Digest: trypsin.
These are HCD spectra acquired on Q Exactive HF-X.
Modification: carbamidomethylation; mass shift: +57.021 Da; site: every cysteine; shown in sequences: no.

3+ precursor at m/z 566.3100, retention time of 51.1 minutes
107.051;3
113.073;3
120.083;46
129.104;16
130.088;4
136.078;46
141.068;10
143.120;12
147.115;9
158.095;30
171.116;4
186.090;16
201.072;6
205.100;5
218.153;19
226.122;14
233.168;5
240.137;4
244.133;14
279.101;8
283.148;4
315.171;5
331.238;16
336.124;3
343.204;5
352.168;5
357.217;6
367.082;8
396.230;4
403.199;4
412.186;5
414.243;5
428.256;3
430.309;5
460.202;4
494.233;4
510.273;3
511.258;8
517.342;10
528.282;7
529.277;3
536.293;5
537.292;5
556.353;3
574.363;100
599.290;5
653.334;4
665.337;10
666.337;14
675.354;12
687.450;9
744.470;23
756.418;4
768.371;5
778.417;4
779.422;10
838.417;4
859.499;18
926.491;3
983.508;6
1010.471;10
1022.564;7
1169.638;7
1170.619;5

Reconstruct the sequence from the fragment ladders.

Precursor m/z = 566.3100, charge = 3+, neutral mass = 1695.908 Da.

With water plus a proton (19.018) as the starting point, the y ladder from the C-terminus reads:
y1 147.115: +128.097 = K
y2 218.153: +71.038 = A
y3 331.238: +113.085 = L/I
y4 430.309: +99.071 = V
y5 517.342: +87.033 = S
y6 574.363: +57.021 = G
y7 687.450: +113.087 = L/I
y8 744.470: +57.020 = G
y9 859.499: +115.029 = D
y10 1022.564: +163.065 = Y
y11 1169.638: +147.074 = F
Taking the last y ion from MH+ leaves 527.28 = an unread stretch

From the N-terminus, the b series, with one proton (1.007) as its origin:
b2 186.090: +185.083 = a gap, perhaps A + N, or G + Q
b? 528.282: +342.192 = a gap, perhaps R + W
b? 675.354: +147.072 = F
b? 838.417: +163.063 = Y
b? 1010.471: +172.054 = a gap, perhaps D + G

These steps get as far as <185.083><342.192>FYDGLGSVLAK, leaving the gaps open. L = Leu or Ile.

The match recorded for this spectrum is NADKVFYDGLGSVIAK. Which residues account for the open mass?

The gap of 185.083 is NA, calculated 185.080.
The gap of 342.192 is DKV, calculated 342.190.
Peptide mass: 1695.883 Da (calculated).

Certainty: near certain, 99%
Peaks accounted for: {"y(6)": 574.363, "Y immonium": 136.078, "F immonium": 120.083, "a(2)": 158.095, "y(8)": 744.470, "y(2)": 218.153, "y(9)": 859.499, "b(2)": 186.090, "y(1)-H2O": 129.104, "y(3)": 331.238, "int DK": 244.133, "int GL-CO": 143.120, "b(6)": 675.354, "y(5)": 517.342, "b(9)": 1010.471, "y(1)": 147.115, "y(7)": 687.450, "int YD": 279.101, "b(5)-NH3": 511.258, "y(10)": 1022.564, "b(5)": 528.282, "y(11)": 1169.638, "int LGSV": 357.217, "int ADKV": 414.243, "y(4)": 430.309, "int ADK": 315.171, "int DKV": 343.204, "b(4)-NH3": 412.186, "int GL": 171.116, "y(1)-NH3": 130.088, "y(14) 2+": 756.418, "b(7)": 838.417, "int YDG": 336.124, "b(5)-H2O": 510.273, "y(6)-H2O": 556.353}
Further peaks fit a co-eluting peptide: FGFIETPYR, charge 2, m/z 565.30; its peaks: b(2) 205.100, b(3) 352.168, y(4) 536.293, y(5) 665.337, y(6) 778.417